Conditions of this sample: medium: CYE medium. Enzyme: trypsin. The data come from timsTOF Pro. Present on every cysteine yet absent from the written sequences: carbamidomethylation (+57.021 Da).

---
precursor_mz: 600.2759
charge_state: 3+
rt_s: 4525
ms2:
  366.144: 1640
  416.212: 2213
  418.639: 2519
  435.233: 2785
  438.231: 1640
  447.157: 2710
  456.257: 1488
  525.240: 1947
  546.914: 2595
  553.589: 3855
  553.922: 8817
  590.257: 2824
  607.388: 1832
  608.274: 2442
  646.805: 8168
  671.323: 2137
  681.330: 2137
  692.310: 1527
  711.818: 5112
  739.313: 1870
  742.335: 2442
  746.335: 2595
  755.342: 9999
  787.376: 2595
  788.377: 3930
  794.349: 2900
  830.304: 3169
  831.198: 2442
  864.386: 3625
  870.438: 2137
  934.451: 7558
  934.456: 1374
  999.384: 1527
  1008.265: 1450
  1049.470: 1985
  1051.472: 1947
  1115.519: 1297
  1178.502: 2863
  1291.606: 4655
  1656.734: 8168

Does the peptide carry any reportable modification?
Yes. To be listed: oxidation on M11.

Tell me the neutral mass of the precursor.
1797.806 Da, where the mass equals 3 times (m/z − 1.00728).

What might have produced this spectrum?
{"AAFSMLEDFEM[+15.9949]NLHK": "very strong, 99%"}

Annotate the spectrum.
| m/z | ion |
|---|---|
| 525.240 | y8(2+) |
| 711.818 | y11(2+) |
| 746.335 | y12-18(2+) |
| 755.342 | y12(2+) |
| 787.376 | y6 |
| 864.386 | y14(2+) |
| 934.451 | y7 |
| 1049.470 | y8 |
| 1178.502 | y9 |
| 1291.606 | y10 |
| 1656.734 | y13 |

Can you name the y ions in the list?
y6, y7, y8, y9, y10, y11, y12, y13 and y14.

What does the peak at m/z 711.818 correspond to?
The identity of the m/z 711.818 peak is y11(2+): the last 11 residues (MLEDFEMNLHK), charge 2+.